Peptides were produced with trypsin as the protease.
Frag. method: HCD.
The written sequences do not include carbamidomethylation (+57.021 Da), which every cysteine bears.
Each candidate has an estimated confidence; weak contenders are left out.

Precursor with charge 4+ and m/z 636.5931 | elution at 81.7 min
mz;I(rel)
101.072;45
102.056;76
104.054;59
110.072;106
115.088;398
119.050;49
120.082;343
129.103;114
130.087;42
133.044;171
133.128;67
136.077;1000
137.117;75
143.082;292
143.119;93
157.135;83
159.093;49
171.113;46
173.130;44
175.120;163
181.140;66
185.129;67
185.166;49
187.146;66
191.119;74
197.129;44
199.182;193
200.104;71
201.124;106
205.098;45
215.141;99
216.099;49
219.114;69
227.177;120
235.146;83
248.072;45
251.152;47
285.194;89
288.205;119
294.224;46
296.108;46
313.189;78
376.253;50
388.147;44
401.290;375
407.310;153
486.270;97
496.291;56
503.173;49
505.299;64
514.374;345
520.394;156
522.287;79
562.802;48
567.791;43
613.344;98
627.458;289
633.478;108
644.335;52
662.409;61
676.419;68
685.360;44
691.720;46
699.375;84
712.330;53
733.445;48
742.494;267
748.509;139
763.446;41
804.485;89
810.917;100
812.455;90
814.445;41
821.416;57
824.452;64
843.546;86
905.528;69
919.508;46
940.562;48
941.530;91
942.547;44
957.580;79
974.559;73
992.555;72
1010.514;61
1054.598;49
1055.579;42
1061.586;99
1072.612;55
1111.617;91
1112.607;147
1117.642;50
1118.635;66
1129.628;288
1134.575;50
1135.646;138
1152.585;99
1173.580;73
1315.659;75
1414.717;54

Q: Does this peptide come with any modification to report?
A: Nope.

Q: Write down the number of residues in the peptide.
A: Peptide length = 24 residues.

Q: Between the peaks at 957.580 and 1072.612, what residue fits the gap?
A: The separation is 115.032, consistent with aspartate (D) at residue mass 115.027.

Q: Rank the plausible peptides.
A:
  AAGIIHLGATSCYVGDNTDLIILR (confidence 0.99)

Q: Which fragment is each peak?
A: 136.077 is Imm-Y, 115.088 is a2+, 401.290 is y3+, 514.374 is y4+, 143.082 is b2+, 627.458 is y5+, 1129.628 is y10+, 742.494 is y6+, 199.182 is int. II-CO, 133.044 is Imm-C(cam), 175.120 is y1+, 1112.607 is y10-NH3+, 227.177 is int. II, 288.205 is y2+, 110.072 is Imm-H, 810.917 is y14-H2O++, 1152.585 is b12+, 143.119 is int. GI-CO, 1111.617 is y10-H2O+, 285.194 is a4+, 804.485 is b9+, 843.546 is y7+, 957.580 is y8+, 313.189 is b4+, 1315.659 is b13+, 974.559 is b11-H2O+, 992.555 is b11+, 200.104 is b3+, 905.528 is b10+, 676.419 is b7+, 1072.612 is y9+, 1414.717 is b14+, 1134.575 is b12-H2O+, 1054.598 is y9-H2O+, 216.099 is int. NT, 733.445 is b8+, 940.562 is y8-NH3+, 251.152 is int. IH, 171.113 is int. GI, 248.072 is int. SC, 388.147 is int. GDNT, 567.791 is b12-H2O++, 1055.579 is y9-NH3+

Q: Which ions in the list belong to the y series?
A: y1, y2, y3, y4, y5, y6, y7, y8, y9 and y10.

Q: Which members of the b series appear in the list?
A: b2, b3, b4, b7, b8, b9, b10, b11, b12, b13 and b14.

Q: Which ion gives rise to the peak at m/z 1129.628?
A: Peak at m/z 1129.628, assigned y10+: the last 10 residues (GDNTDLIILR), charge 1+.

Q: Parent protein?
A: Adenylosuccinate lyase (ADSL, P30566), residues 102 to 125.